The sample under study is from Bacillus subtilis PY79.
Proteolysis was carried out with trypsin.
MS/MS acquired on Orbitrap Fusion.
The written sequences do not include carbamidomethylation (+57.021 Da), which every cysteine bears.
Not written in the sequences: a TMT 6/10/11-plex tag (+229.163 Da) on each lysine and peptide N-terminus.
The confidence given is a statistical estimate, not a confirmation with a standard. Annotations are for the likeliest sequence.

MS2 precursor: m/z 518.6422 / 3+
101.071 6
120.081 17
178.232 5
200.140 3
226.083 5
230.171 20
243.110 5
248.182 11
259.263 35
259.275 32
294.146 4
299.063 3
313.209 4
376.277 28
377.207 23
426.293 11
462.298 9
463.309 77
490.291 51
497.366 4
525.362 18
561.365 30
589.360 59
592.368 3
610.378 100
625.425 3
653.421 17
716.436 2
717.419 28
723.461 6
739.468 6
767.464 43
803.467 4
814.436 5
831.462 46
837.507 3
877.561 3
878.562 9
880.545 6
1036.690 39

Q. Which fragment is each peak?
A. 376.277: y_1, 463.309: y_2, 610.378: y_3, 723.461: y_4, 837.507: y_5, 377.207: b_1, 490.291: b_2, 589.360: b_3, 717.419: b_4, 831.462: b_5, 592.368: y_3-H2O, 426.293: b_2-CH4SO, 525.362: b_3-CH4SO, 653.421: b_4-CH4SO, 767.464: b_5-CH4SO, 814.436: b_5-NH3, 880.545: b_6-CH4SO, 462.298: a_2, 561.365: a_3, 803.467: a_5, 243.110: internal-QN, 101.071: imm(Q), 120.081: imm(F), 230.171: whole tag

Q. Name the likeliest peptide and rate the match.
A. M(ox)LVQNIFSK [secure, 99%]

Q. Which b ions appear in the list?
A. b1, b2, b3, b4 and b5.

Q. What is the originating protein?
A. Spore coat protein W (cotW, Q08310), residues 23 to 31.

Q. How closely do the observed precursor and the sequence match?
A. m/z calculated: 518.6424. Resulting error: -0.3 ppm.